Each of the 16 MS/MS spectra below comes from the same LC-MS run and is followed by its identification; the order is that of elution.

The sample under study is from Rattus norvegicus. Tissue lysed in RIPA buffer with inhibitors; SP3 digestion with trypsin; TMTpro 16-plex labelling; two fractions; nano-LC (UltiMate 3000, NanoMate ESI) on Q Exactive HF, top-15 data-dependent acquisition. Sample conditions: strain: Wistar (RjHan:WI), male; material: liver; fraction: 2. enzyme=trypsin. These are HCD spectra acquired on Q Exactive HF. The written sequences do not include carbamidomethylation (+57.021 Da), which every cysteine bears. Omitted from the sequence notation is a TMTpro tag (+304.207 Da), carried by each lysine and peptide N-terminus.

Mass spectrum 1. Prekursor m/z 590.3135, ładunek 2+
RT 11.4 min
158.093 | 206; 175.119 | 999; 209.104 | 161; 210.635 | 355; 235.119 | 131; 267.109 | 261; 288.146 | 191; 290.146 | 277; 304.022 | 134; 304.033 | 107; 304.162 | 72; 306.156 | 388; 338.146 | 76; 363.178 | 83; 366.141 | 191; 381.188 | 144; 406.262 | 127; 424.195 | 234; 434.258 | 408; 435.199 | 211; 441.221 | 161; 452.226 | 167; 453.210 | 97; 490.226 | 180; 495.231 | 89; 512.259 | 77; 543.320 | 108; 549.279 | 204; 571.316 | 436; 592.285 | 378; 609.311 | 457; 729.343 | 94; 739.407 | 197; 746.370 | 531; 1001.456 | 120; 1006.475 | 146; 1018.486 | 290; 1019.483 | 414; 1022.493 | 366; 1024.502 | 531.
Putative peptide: EHPAHER
Assignment confidence: very strong
Calculated mass: 1178.6117 Da
Protein: Coatomer subunit beta (Copb1, P23514)
Taxon: Rattus norvegicus
Observed mass: 1178.612 Da
Annotated peaks: 158.093: y1-NH3, 175.119: y1, 209.104: internal-AH, 235.119: internal-HP, 267.109: internal-HE, 304.162: y2, 306.156: internal-HPA, 338.146: internal-AHE, 406.262: a1, 424.195: y3-NH3, 434.258: b1, 435.199: internal-PAHE, 441.221: y3, 495.231: y4-NH3, 512.259: y4, 543.320: a2, 571.316: b2, 592.285: y5-NH3, 609.311: y5, 729.343: y6-NH3, 739.407: b4, 746.370: y6

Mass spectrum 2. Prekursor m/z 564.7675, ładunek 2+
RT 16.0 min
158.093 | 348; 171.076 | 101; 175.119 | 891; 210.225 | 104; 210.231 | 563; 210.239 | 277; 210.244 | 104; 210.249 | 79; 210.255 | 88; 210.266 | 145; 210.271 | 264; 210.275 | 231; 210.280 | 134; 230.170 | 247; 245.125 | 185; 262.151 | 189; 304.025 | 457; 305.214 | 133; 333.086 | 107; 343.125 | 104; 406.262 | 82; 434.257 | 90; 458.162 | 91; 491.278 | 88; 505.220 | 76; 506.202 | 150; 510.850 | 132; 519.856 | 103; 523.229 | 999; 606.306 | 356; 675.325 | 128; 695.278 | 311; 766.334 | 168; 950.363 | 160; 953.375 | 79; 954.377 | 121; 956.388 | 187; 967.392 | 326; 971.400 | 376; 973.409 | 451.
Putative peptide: EGDCTSR
Assignment confidence: very strong
Calculated mass: 1127.5202 Da
Protein: Angiotensinogen (Agt, P01015)
Taxon: Rattus norvegicus
Observed mass: 1127.520 Da
Annotated peaks: 158.093: y1-NH3, 175.119: y1, 245.125: y2-NH3, 262.151: y2, 305.214: cleaved tag, 333.086: internal-GDC, 406.262: a1, 434.257: b1, 491.278: b2, 505.220: y4-H2O, 506.202: y4-NH3, 523.229: y4, 606.306: b3, 695.278: y6, 766.334: b4

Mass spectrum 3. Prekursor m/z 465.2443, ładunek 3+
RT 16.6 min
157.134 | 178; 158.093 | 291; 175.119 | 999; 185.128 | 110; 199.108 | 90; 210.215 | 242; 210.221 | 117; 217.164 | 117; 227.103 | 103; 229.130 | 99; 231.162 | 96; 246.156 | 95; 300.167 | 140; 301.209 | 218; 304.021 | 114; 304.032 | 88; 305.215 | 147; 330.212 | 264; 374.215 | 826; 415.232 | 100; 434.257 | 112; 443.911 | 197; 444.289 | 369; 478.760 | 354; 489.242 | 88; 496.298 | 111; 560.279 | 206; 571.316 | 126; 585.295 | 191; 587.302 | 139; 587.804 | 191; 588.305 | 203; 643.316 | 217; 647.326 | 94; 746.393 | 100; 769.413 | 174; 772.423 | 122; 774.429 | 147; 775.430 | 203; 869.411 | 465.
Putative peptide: RPEM[+15.9949]ADQAR
Assignment confidence: very strong
Calculated mass: 1392.7104 Da
Observed mass: 1392.711 Da
Annotated peaks: 158.093: y1-NH3, 175.119: y1, 229.130: y2-NH3, 231.162: b1²⁺, 246.156: y2, 305.215: cleaved tag, 374.215: y3, 443.911: parent-CH4SO³⁺, 489.242: y4, 560.279: y5, 643.316: y6-CH4SO, 869.411: y8-CH4SO

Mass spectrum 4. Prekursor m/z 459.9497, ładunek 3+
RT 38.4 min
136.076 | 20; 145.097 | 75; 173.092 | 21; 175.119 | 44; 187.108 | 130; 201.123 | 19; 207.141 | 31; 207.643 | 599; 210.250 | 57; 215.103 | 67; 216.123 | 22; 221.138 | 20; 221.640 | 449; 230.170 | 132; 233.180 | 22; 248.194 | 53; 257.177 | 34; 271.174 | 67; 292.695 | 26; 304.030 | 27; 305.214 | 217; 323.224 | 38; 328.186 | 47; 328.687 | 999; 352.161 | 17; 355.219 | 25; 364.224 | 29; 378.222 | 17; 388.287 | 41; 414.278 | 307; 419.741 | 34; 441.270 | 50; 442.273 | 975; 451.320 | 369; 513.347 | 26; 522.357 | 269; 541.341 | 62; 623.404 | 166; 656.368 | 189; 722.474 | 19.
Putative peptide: HVDVTAK
Assignment confidence: very strong
Calculated mass: 1376.8273 Da
Protein: Cytochrome P450 2C11 (Cyp2c11, P08683)
Taxon: Rattus norvegicus
Observed mass: 1376.827 Da
Annotated peaks: 145.097: internal-TA-CO, 173.092: internal-TA, 187.108: internal-VD-CO, 201.123: internal-VT, 215.103: internal-VD, 221.640: b1²⁺, 271.174: b2²⁺, 305.214: cleaved tag, 328.687: b3²⁺, 378.222: b4²⁺, 414.278: a1, 419.741: b5-H2O²⁺, 442.273: b1, 451.320: y1, 513.347: a2, 522.357: y2, 541.341: b2, 623.404: y3, 656.368: b3, 722.474: y4

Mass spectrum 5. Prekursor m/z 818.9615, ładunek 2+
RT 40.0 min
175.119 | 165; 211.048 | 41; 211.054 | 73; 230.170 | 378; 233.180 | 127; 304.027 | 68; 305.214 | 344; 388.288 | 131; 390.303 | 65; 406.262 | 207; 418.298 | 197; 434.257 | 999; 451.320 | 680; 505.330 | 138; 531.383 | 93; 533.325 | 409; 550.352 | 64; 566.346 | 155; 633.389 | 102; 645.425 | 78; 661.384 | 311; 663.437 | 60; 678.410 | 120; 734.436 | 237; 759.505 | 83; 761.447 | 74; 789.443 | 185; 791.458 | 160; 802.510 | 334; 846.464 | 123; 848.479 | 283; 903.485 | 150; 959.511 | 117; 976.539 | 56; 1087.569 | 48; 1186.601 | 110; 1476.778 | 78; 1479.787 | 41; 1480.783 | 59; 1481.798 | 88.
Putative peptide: EVQQGGPADK
Assignment confidence: very strong
Calculated mass: 1635.9077 Da
Protein: Na(+)/H(+) exchange regulatory cofactor NHE-RF3 (Pdzk1, Q9JJ40)
Taxon: Rattus norvegicus
Observed mass: 1635.908 Da
Annotated peaks: 305.214: cleaved tag, 406.262: a1, 434.257: b1, 451.320: y1, 505.330: a2, 533.325: b2, 566.346: y2, 633.389: a3, 661.384: b3, 734.436: y4, 761.447: a4, 789.443: b4, 791.458: y5, 846.464: b5, 848.479: y6, 903.485: b6, 959.511: y7-NH3, 976.539: y7, 1087.569: y8-NH3, 1186.601: b9

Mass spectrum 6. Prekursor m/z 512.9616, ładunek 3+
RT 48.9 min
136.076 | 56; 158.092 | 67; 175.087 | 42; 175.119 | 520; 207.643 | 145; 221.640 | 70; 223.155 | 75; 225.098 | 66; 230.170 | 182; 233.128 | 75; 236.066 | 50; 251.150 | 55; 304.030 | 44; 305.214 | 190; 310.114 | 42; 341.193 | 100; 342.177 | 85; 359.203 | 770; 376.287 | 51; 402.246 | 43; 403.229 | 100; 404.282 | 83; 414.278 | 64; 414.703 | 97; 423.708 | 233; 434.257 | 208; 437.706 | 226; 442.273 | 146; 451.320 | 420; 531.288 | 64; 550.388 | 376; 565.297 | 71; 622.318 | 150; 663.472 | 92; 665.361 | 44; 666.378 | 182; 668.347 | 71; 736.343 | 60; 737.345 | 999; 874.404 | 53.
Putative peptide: EMGDHLVK
Assignment confidence: very strong
Calculated mass: 1535.8627 Da
Protein: 4-hydroxyphenylpyruvate dioxygenase (Hpd, P32755)
Taxon: Rattus norvegicus
Observed mass: 1535.863 Da
Annotated peaks: 223.155: internal-HL-CO, 251.150: internal-HL, 305.214: cleaved tag, 310.114: internal-GDH, 434.257: b1, 437.706: b5²⁺, 451.320: y1, 550.388: y2, 565.297: b2, 622.318: b3, 663.472: y3, 737.345: b4, 874.404: b5

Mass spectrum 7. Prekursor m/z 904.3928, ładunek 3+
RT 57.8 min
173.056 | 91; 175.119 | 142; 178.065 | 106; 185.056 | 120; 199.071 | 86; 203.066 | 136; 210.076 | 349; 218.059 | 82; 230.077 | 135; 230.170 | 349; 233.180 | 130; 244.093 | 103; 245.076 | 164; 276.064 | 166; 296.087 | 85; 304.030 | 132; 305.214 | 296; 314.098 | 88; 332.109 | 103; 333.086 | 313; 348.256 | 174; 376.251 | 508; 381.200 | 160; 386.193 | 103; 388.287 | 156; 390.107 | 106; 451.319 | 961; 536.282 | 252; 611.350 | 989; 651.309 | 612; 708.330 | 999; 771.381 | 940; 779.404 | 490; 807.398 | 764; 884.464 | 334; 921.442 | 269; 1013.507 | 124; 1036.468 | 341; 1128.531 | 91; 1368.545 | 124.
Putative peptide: ACDGVNDCGDQSDELCCK
Assignment confidence: very strong
Calculated mass: 2710.1588 Da
Protein: Complement factor I (Cfi, Q9WUW3)
Taxon: Rattus norvegicus
Observed mass: 2710.157 Da
Annotated peaks: 173.056: internal-DG, 185.056: internal-SD-H2O, 203.066: internal-SD, 218.059: internal-CG, 230.077: internal-ND, 244.093: internal-DQ, 245.076: internal-DE, 276.064: internal-CD, 305.214: cleaved tag, 314.098: internal-SDE-H2O, 332.109: internal-SDE, 333.086: internal-CDG, 348.256: a1, 376.251: b1, 386.193: y3²⁺, 390.107: internal-NDC, 451.319: y1, 536.282: b2, 611.350: y2, 651.309: b3, 708.330: b4, 771.381: y3, 779.404: a5, 807.398: b5, 884.464: y4, 921.442: b6, 1013.507: y5, 1036.468: b7, 1128.531: y6, 1368.545: b10

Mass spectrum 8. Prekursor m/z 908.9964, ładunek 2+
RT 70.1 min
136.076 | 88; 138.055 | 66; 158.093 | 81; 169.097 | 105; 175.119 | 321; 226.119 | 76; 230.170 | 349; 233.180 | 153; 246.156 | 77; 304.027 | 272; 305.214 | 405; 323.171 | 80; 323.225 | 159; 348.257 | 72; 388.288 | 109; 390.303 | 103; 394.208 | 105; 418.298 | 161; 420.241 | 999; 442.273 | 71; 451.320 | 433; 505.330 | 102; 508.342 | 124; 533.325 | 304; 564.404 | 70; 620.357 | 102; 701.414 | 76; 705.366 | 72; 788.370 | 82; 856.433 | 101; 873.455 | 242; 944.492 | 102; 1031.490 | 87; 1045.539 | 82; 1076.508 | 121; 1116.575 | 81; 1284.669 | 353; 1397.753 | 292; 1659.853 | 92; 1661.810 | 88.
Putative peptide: DLPAATAPAGPASFAR
Assignment confidence: very strong
Calculated mass: 1815.9804 Da
Observed mass: 1815.978 Da
Annotated peaks: 158.093: y1-NH3, 169.097: internal-PA, 175.119: y1, 226.119: internal-PAG, 246.156: y2, 305.214: cleaved tag, 323.171: internal-PAGP, 394.208: internal-PAGPA, 420.241: b1, 505.330: a2, 533.325: b2, 701.414: b4, 705.366: y7, 856.433: y9-NH3, 873.455: y9, 944.492: y10, 1045.539: y11, 1116.575: y12, 1284.669: y14, 1397.753: y15

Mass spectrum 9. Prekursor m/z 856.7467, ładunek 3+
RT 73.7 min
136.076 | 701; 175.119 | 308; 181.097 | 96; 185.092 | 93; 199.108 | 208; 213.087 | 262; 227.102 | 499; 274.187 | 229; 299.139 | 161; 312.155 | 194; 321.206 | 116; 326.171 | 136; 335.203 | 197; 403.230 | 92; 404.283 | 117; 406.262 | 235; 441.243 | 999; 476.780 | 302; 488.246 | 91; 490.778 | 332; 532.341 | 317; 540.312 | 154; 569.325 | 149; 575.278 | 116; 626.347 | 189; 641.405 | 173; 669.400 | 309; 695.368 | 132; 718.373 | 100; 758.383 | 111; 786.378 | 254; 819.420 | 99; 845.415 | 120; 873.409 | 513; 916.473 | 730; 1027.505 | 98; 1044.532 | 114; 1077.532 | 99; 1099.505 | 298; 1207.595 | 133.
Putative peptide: TYGCSPEVYYQPTSVEEVR
Assignment confidence: very strong
Calculated mass: 2567.2175 Da
Protein: L-gulonolactone oxidase (Gulo, P10867)
Taxon: Rattus norvegicus
Observed mass: 2567.218 Da
Annotated peaks: 136.076: imm(Y), 175.119: y1, 181.097: internal-PT-H2O, 185.092: internal-SP, 199.108: internal-PT, 227.102: internal-PE, 274.187: y2, 326.171: internal-PEV, 403.230: y3, 406.262: b1, 569.325: b2, 626.347: b3, 718.373: y6, 758.383: a4, 786.378: b4, 819.420: y7, 845.415: a5, 873.409: b5, 916.473: y8, 1027.505: y9-NH3, 1044.532: y9, 1099.505: b7, 1207.595: y10
Probably co-isolated: VAGHPDVVINNAAGNFISPSER/3 at m/z 856.79, with 488.246: y4, 532.341: b3, 575.278: y5, 669.400: b4, 1077.532: y10

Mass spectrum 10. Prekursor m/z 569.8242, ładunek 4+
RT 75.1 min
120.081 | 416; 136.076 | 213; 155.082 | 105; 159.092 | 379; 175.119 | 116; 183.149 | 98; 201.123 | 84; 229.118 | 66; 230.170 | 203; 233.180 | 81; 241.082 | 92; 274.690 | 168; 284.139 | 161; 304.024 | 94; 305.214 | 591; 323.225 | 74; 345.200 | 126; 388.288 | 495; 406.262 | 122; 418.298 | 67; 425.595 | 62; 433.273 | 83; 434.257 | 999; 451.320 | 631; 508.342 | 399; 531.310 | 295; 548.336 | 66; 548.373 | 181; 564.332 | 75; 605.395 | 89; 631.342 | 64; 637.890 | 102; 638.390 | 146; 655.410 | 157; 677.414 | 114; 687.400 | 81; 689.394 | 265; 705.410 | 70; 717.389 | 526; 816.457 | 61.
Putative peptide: EPWVEEDKFGK
Assignment confidence: very strong
Calculated mass: 2275.2670 Da
Protein: 4-hydroxyphenylpyruvate dioxygenase (Hpd, P32755)
Taxon: Rattus norvegicus
Observed mass: 2275.268 Da
Annotated peaks: 120.081: imm(F), 159.092: imm(W), 201.123: internal-VE-CO, 229.118: internal-VE, 284.139: internal-PW, 305.214: cleaved tag, 406.262: a1, 434.257: b1, 451.320: y1, 508.342: y2, 531.310: b2, 548.336: internal-DK, 655.410: y3, 689.394: a3, 717.389: b3, 816.457: b4

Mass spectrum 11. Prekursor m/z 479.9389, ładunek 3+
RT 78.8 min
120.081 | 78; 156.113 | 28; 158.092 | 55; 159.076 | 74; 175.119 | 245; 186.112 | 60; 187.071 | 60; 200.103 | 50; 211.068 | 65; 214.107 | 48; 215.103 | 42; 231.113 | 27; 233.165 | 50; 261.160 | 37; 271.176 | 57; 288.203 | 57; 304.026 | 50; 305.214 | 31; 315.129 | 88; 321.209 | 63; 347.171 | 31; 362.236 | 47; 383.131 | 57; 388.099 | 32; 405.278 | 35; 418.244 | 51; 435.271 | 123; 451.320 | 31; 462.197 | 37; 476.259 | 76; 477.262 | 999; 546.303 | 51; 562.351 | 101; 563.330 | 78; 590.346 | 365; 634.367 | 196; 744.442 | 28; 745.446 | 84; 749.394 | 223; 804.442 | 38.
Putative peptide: GDIVDAQFLR
Assignment confidence: very strong
Calculated mass: 1436.7948 Da
Observed mass: 1436.795 Da
Annotated peaks: 120.081: imm(F), 158.092: y1-NH3, 159.076: internal-DA-CO, 175.119: y1, 187.071: internal-DA, 200.103: internal-AQ, 215.103: internal-VD, 233.165: internal-FL-CO, 261.160: internal-FL, 271.176: y2-NH3, 288.203: y2, 305.214: cleaved tag, 315.129: internal-DAQ, 347.171: internal-AQF, 362.236: b1, 418.244: y3-NH3, 435.271: y3, 462.197: internal-DAQF, 477.262: b2, 546.303: y4-NH3, 562.351: a3, 563.330: y4, 590.346: b3, 634.367: y5, 749.394: y6, 804.442: b5

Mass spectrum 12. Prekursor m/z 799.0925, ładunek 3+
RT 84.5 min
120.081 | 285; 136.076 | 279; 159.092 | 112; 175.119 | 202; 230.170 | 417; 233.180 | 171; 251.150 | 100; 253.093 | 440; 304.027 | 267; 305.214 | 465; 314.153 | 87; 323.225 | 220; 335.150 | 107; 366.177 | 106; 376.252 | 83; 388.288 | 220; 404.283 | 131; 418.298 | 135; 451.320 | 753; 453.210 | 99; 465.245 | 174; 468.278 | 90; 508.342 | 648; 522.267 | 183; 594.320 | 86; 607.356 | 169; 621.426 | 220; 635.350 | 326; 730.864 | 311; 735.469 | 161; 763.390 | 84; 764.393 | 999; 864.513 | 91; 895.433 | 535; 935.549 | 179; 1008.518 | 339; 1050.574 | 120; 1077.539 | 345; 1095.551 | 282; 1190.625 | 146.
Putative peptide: CGIEMLSLHDAENLGK
Assignment confidence: very strong
Calculated mass: 2394.2532 Da
Protein: Long-chain-fatty-acid--CoA ligase 5 (Acsl5, O88813)
Taxon: Rattus norvegicus
Observed mass: 2394.256 Da
Annotated peaks: 251.150: internal-LH, 253.093: internal-HD, 305.214: cleaved tag, 366.177: internal-LHD, 451.320: y1, 453.210: internal-SLHD, 465.245: b1, 468.278: y6²⁺, 508.342: y2, 522.267: b2, 594.320: y8²⁺, 607.356: a3, 621.426: y3, 635.350: b3, 730.864: b10²⁺, 735.469: y4, 764.393: b4, 864.513: y5, 895.433: b5, 935.549: y6, 1008.518: b6, 1050.574: y7, 1077.539: b7-H2O, 1095.551: b7, 1190.625: b8-H2O

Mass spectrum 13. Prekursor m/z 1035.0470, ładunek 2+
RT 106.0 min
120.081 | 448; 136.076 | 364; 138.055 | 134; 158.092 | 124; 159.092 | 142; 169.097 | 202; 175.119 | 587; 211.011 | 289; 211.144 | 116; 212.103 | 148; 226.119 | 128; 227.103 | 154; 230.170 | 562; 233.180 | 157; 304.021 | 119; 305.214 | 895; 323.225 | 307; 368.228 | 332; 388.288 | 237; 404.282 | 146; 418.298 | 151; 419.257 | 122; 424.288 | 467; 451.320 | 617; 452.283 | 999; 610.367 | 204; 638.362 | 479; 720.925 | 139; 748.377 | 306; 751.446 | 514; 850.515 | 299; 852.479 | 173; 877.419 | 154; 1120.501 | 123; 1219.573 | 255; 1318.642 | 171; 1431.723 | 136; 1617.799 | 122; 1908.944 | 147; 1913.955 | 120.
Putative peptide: FWLVVNEEGNMVTAR
Assignment confidence: very strong
Calculated mass: 2068.0736 Da
Protein: RCG20363, isoform CRA_a (Mtarc1, A6JGP5)
Taxon: Rattus norvegicus
Observed mass: 2068.079 Da
Annotated peaks: 120.081: imm(F), 158.092: y1-NH3, 159.092: imm(W), 175.119: y1, 305.214: cleaved tag, 424.288: a1, 452.283: b1, 610.367: a2, 638.362: b2, 748.377: y7, 751.446: b3, 850.515: b4, 877.419: y8, 1120.501: y10, 1219.573: y11, 1318.642: y12, 1431.723: y13, 1617.799: y14

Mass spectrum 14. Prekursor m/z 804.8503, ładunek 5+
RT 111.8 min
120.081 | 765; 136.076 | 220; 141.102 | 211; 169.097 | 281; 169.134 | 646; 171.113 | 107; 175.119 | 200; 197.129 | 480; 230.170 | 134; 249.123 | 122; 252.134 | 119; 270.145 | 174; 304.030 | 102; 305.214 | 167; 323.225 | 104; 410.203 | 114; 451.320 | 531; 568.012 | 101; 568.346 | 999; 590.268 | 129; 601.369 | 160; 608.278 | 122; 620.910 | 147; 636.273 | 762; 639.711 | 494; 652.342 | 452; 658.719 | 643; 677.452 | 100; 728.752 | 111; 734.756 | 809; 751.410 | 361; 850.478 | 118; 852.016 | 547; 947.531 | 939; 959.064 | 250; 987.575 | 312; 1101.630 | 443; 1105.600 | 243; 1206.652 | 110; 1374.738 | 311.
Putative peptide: KRPIHLSFDVDGLDPVFTPATGTPVVGGLSYR
Assignment confidence: strong
Calculated mass: 4019.2130 Da
Protein: Arginase-1 (Arg1, P07824)
Taxon: Rattus norvegicus
Observed mass: 4019.215 Da
Annotated peaks: 120.081: imm(F), 136.076: imm(Y), 141.102: internal-PA-CO, 169.097: internal-PA, 169.134: internal-PV-CO, 171.113: internal-GL, 175.119: y1, 197.129: internal-PV, 249.123: internal-FT, 252.134: internal-TPA-H2O, 270.145: internal-TPA, 305.214: cleaved tag, 568.346: b9³⁺, 601.369: b10³⁺, 620.910: b5²⁺, 639.711: b11³⁺, 652.342: y6, 658.719: b12³⁺, 677.452: b6²⁺, 734.756: b14³⁺, 751.410: y7, 850.478: y8, 852.016: b9²⁺, 947.531: y9, 959.064: b11²⁺, 987.575: b12²⁺, 1101.630: b14²⁺, 1105.600: y11, 1206.652: y12, 1374.738: y14

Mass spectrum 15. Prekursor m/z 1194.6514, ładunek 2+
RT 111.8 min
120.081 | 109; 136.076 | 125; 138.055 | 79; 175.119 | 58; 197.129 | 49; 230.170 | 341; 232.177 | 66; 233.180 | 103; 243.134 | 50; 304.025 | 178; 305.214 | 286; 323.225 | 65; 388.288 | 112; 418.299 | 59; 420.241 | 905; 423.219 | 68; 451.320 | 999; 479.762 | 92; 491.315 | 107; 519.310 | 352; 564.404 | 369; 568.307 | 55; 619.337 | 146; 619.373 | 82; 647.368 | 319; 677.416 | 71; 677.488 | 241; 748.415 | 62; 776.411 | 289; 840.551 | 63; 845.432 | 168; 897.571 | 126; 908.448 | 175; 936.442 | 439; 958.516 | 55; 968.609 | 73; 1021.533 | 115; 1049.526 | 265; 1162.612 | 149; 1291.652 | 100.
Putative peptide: DVQECILEEAGYLIK
Assignment confidence: very strong
Calculated mass: 2387.2903 Da
Protein: Cytochrome P450 2A2 (Cyp2a2, P15149)
Taxon: Rattus norvegicus
Observed mass: 2387.288 Da
Annotated peaks: 136.076: imm(Y), 243.134: internal-LE, 305.214: cleaved tag, 420.241: b1, 451.320: y1, 491.315: a2, 519.310: b2, 564.404: y2, 619.373: a3, 647.368: b3, 677.488: y3, 748.415: a4, 776.411: b4, 840.551: y4, 897.571: y5, 908.448: a5, 936.442: b5, 968.609: y6, 1021.533: a6, 1049.526: b6, 1162.612: b7, 1291.652: b8

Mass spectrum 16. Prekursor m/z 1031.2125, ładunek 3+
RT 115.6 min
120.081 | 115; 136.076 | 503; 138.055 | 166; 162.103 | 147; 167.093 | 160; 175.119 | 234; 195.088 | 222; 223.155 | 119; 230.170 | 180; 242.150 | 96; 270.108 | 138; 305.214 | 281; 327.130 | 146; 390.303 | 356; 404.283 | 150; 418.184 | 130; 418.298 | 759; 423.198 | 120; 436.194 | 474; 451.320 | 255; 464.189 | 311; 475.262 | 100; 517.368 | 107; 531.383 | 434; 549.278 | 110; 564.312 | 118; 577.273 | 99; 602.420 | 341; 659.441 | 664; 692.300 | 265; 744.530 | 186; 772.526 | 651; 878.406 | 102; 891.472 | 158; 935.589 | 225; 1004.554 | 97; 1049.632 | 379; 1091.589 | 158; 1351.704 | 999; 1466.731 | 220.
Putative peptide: ILAGLYNPGDGHIDPYSLTMALATGAR
Assignment confidence: very strong
Calculated mass: 3090.6133 Da
Protein: Dimethylglycine dehydrogenase, mitochondrial (Dmgdh, Q63342)
Taxon: Rattus norvegicus
Observed mass: 3090.616 Da
Annotated peaks: 136.076: imm(Y), 167.093: internal-GH-CO, 175.119: y1, 195.088: internal-GH, 242.150: internal-LAG, 270.108: internal-PGD, 305.214: cleaved tag, 327.130: internal-PGDG, 390.303: a1, 418.298: b1, 423.198: internal-DGHI, 464.189: internal-PGDGH, 475.262: y5, 531.383: b2, 577.273: internal-PGDGHI, 602.420: b3, 659.441: b4, 744.530: a5, 772.526: b5, 891.472: y9, 935.589: b6, 1004.554: y10, 1049.632: b7, 1091.589: y11, 1351.704: y13, 1466.731: y14